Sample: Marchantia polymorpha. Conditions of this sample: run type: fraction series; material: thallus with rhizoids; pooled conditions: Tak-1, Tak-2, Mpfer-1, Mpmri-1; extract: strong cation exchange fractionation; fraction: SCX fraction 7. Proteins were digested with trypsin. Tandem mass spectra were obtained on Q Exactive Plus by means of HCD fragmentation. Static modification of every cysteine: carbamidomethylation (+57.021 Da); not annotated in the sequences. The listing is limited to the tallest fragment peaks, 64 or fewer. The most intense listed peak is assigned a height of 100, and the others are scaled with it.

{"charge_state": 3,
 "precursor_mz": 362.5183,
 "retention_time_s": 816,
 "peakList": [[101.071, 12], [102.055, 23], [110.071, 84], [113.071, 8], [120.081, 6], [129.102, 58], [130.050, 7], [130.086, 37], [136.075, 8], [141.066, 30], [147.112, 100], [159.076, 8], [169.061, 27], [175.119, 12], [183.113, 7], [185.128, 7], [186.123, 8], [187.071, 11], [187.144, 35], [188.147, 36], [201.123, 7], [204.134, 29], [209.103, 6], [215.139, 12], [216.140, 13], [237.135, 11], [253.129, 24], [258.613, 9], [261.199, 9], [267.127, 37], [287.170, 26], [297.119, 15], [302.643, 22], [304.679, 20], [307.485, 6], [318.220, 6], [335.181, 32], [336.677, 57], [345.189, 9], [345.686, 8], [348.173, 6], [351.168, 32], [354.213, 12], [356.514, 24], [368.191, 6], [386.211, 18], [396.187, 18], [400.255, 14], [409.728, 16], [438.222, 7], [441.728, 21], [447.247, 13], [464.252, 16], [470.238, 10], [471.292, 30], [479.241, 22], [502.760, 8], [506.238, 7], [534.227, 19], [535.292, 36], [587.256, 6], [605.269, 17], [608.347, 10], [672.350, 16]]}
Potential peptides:
1. QGEVHAIM(ox)GK, 99%
Mods: oxidation on M8 | Share of listed intensity explained: 74% | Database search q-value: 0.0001 | Organism: Marchantia polymorpha | Residues whose order the peaks leave open: G2-E3
What each peak is: 147.112 = y1, 204.134 = y2, 351.168 = y3, 464.252 = y4, 535.292 = y5, 672.350 = y6, 336.677 = y6²⁺, 386.211 = y7²⁺, 479.241 = y9²⁺, 368.191 = b7²⁺, 129.102 = y1-H2O, 130.086 = y1-NH3, 186.123 = y2-H2O, 287.170 = y3-CH4SO, 400.255 = y4-CH4SO, 471.292 = y5-CH4SO, 608.347 = y6-CH4SO, 304.679 = y6-CH4SO²⁺, 354.213 = y7-CH4SO²⁺, 441.728 = y8-H2O²⁺, 447.247 = y9-CH4SO²⁺, 470.238 = y9-H2O²⁺, 169.061 = b2-NH3, 297.119 = b3-H2O, 396.187 = b4-H2O, 534.227 = b5-NH3, 267.127 = b5-H2O²⁺, 605.269 = b6-NH3, 302.643 = b6-H2O²⁺, 101.071 = a1, 356.514 = p-H2O³⁺, 159.076 = int GE-CO, 185.128 = int AI, 187.071 = int GE, 209.103 = int HA, 237.135 = int VH, 102.055 = imm E, 110.071 = imm H